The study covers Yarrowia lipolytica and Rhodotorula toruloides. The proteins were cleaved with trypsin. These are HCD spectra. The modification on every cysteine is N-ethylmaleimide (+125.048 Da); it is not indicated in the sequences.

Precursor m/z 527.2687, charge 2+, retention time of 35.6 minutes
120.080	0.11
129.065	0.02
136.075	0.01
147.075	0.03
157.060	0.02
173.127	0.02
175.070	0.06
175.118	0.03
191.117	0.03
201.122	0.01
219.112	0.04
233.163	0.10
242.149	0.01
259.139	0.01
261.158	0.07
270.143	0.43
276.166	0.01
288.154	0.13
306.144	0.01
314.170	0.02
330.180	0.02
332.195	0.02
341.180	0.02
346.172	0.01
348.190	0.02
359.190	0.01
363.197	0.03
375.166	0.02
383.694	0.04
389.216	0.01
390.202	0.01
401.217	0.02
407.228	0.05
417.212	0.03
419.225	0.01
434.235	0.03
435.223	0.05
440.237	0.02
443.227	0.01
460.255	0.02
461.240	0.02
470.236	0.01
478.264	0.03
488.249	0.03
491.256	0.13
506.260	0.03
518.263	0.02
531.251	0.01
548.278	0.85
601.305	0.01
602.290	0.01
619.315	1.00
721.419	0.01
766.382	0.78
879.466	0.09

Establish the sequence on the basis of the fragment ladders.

The neutral mass is 1052.523 Da for the 2+ precursor at m/z 527.2687.

From the C-terminus, the y series, with water plus one proton (19.018) as its origin:
y1 175.118: +156.100 = R
y2 276.166: +101.048 = T
y3 363.197: +87.031 = S
y4 434.235: +71.038 = A
y5 491.256: +57.021 = G
y6 548.278: +57.022 = G
y7 619.315: +71.037 = A
y8 766.382: +147.067 = F
y9 879.466: +113.084 = L/I
What remains between the final y ion and the whole peptide (MH+)? 174.06 = a gap consistent with S + S

b ladder, read from the N-terminal end, beginning with a proton (1.007):
b2 175.070: +174.063 = a gap consistent with S + S
b3 288.154: +113.084 = L/I
b4 435.223: +147.069 = F
b5 506.260: +71.037 = A

From these steps alone: {174.063}LFAGGASTR. L = Leu or Ile.

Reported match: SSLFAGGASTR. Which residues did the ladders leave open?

Gap 174.063 -> SS (174.064)
The whole peptide comes to 1052.525 Da, against 1052.523 measured.

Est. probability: 99%
Peaks accounted for: 120.080 = Imm-F, 129.065 = int(AG), 147.075 = a2, 157.060 = b2-H2O, 173.127 = int(SL-CO), 175.070 = b2, 175.118 = y1, 191.117 = int(FA-CO), 201.122 = int(SL), 219.112 = int(FA), 233.163 = int(LF-CO), 259.139 = y2-NH3, 261.158 = int(LF), 270.143 = b3-H2O, 276.166 = y2, 288.154 = b3, 330.180 = int(SLF-H2O), 332.195 = int(LFA), 346.172 = y3-NH3, 348.190 = int(SLF), 363.197 = y3, 383.694 = y8^2, 389.216 = int(LFAG), 407.228 = a4, 417.212 = b4-H2O, 419.225 = int(SLFA), 434.235 = y4, 435.223 = b4, 440.237 = y9^2, 478.264 = a5, 488.249 = b5-H2O, 491.256 = y5, 506.260 = b5, 518.263 = precursor-H2O^2, 531.251 = y6-NH3, 548.278 = y6, 601.305 = y7-H2O, 602.290 = b7-H2O, 619.315 = y7, 766.382 = y8, 879.466 = y9